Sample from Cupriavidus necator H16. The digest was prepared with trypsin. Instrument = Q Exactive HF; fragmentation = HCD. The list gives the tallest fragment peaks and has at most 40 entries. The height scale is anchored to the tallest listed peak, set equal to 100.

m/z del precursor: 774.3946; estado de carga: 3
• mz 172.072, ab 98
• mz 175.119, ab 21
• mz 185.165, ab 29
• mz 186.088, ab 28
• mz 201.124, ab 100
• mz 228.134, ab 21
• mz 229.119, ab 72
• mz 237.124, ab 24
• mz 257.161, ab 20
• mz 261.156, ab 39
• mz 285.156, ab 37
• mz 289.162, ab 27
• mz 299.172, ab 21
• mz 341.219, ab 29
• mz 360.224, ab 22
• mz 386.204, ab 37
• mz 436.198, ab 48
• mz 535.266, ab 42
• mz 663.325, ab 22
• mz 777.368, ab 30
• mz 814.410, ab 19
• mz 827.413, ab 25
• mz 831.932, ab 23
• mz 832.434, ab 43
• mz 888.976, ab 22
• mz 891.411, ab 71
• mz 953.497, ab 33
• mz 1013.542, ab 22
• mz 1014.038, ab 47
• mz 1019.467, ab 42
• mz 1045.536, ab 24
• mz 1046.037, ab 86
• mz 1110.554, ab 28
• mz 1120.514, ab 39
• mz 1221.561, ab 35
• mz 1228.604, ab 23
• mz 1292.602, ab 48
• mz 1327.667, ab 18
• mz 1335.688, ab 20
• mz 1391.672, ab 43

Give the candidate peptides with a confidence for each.
* GNITFANLVVATTQNNQVM(+15.99)NR (0.99)

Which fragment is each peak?
b2 at 172.07; y7 at 891.41; y11 at 1292.60; y3 at 436.20; y12 at 1391.67; y8 at 1019.47; y4 at 535.27; y9 at 1120.51; b4 at 386.20; b3 at 285.16; y10 at 1221.56; y6 at 777.37; int. AN at 186.09; y2 at 289.16; y7-CH4SO at 827.41; y11-CH4SO at 1228.60; y5 at 663.33; int. NI at 228.13; int. ANL at 299.17; y1 at 175.12; a3 at 257.16; b8-NH3 at 814.41; y12-CH4SO at 1327.67